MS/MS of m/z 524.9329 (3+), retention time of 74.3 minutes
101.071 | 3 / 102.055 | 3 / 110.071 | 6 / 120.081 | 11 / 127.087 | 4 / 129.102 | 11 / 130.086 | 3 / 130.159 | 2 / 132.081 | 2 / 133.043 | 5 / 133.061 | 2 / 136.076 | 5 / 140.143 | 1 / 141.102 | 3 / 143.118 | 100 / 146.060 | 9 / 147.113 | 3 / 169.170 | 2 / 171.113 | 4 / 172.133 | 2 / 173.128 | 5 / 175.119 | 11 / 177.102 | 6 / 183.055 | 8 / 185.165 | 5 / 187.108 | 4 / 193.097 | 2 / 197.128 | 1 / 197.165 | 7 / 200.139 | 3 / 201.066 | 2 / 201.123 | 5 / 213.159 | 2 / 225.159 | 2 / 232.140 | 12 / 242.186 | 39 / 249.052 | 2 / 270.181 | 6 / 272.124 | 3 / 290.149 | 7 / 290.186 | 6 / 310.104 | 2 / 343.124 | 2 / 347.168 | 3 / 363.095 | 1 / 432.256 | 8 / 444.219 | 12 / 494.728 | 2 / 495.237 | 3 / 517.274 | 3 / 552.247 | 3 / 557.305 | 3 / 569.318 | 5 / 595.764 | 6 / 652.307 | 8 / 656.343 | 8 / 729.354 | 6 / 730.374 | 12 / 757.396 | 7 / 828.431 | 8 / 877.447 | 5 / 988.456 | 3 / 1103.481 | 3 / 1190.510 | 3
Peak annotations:
y(1): 175.119
y(4): 432.256
y(5): 569.318
y(6): 656.343
y(7): 757.396
y(8): 828.431
y(9): 988.456
y(9)^2+: 494.728
y(10): 1103.481
y(10)^2+: 552.247
y(11): 1190.510
y(11)^2+: 595.764
y(12)^2+: 652.307
b(1): 171.113
b(2): 270.181
a(1): 143.118
a(2): 242.186
internal-LS-CO: 173.128
internal-VL-CO: 185.165
internal-LS: 201.123
internal-VL: 213.159
internal-SDC[+57.0215]: 363.095
imm(H): 110.071
imm(C(cam)): 133.043
Sequence: [+57.0215]-LVLSDC[+57.0215]ATSHGSLR
Conf.: highly likely
Other candidates: none
Formula: C64H109N21O23S
Theoretical neutral mass: 1571.7726 Da
Mass error: +2.7 ppm
Protein's organism: Homo sapiens
Measured neutral mass: 1571.777 Da

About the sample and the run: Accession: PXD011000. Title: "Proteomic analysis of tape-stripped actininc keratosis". Sampled organism(s): Homo sapiens. The study evaluates tape stripping of the stratum corneum as a non-invasive way to profile the skin proteome in actinic keratosis. Tape strips from lesional and normal skin of five patients were analysed by label-free LC-MS/MS, each in two technical replicate injections. The protein sample was treated with trypsin for digestion. Mass spectrometer: Q Exactive. Fragmentation method: HCD.